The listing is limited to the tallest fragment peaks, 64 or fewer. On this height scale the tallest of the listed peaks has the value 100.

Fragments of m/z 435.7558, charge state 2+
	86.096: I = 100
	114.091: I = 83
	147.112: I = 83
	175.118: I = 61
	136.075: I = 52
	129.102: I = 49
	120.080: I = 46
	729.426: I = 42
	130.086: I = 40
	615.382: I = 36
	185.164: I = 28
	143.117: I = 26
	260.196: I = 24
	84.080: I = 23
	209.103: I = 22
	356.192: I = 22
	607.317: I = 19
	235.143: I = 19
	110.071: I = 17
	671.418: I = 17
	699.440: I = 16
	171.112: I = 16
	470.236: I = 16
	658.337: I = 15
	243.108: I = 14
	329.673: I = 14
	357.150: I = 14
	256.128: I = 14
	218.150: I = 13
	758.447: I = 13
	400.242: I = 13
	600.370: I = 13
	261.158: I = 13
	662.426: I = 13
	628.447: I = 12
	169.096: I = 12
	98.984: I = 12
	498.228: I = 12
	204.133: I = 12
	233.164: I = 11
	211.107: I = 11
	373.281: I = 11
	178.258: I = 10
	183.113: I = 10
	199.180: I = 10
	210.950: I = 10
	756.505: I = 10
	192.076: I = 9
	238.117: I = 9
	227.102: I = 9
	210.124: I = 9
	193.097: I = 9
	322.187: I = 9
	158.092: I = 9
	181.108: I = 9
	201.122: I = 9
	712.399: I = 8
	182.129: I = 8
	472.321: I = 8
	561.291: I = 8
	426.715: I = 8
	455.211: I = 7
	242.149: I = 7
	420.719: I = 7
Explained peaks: [(147.112, "y1 +K"), (260.196, "y2 +I"), (373.281, "y3 +L"), (615.382, "y5 +NQ"), (729.426, "y6 +N"), (256.128, "b2 +(+42.01)-VN"), (498.228, "b4 +NQ"), (129.102, "y1-H2O"), (130.086, "y1-NH3"), (712.399, "y6-NH3"), (238.117, "b2-H2O"), (114.091, "a1"), (470.236, "a4"), (356.192, "NQL internal"), (357.150, "NNQ internal"), (84.080, "immonium K-NH3"), (86.096, "immonium L/I")]
First choice: (+42.01)-VNNQLIK
Certainty: leaning, 80%
Close rivals: anything else - doubtful, 20%
Measured neutral mass: 869.497 Da

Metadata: Proteins were subjected to digestion with trypsin. Note that fragmentation was by HCD.